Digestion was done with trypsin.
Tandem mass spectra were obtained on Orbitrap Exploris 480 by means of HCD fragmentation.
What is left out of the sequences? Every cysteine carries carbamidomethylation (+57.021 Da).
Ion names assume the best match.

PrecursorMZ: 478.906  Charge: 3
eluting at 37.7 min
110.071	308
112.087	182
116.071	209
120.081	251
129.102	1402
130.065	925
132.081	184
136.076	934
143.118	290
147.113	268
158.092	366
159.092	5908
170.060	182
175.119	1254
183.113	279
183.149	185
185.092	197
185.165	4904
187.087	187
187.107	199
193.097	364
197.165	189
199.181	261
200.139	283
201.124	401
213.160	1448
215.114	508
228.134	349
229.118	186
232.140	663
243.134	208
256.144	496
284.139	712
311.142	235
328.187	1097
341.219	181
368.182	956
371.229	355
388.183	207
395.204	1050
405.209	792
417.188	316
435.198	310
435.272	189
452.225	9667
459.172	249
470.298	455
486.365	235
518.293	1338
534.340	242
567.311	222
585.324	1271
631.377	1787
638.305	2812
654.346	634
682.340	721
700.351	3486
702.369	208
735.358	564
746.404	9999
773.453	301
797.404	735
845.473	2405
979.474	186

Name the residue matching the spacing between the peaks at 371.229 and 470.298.
They sit 99.069 apart, and that matches valine (V) (residue mass 99.068).

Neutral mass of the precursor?
With 1.00728 as the proton mass, (m/z − 1.00728) × 3 = 1433.696 Da.

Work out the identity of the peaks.
112.087 Imm-R-17, 136.076 Imm-Y, 158.092 y1-17, 159.092 Imm-W, 175.119 y1, 201.124 internal-EV-28, 215.114 y2-17, 229.118 internal-EV, 232.140 y2, 243.134 internal-IE, 256.144 internal-PW-28, 284.139 internal-PW, 311.142 y5-17(2+), 368.182 y6(2+), 371.229 b3, 395.204 y3, 435.198 y4-17, 452.225 y4, 459.172 internal-EVDD, 470.298 b4, 567.311 b5-18, 585.324 b5, 638.305 y5, 682.340 b6-18, 700.351 b6, 735.358 y6, 797.404 b7

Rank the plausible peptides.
{"KIEVDDPWGYGR": "99%"}

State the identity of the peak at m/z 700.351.
The peak at m/z 700.351 is the ion b6, which here means the first 6 residues (KIEVDD), charge 1+.

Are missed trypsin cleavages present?
1: after K1.

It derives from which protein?
Cytochrome c oxidase subunit 1 (ctaD, D6AX10, Streptomyces albidoflavus), residues 508 to 519.

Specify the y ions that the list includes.
y1, y2, y3, y4, y5 and y6.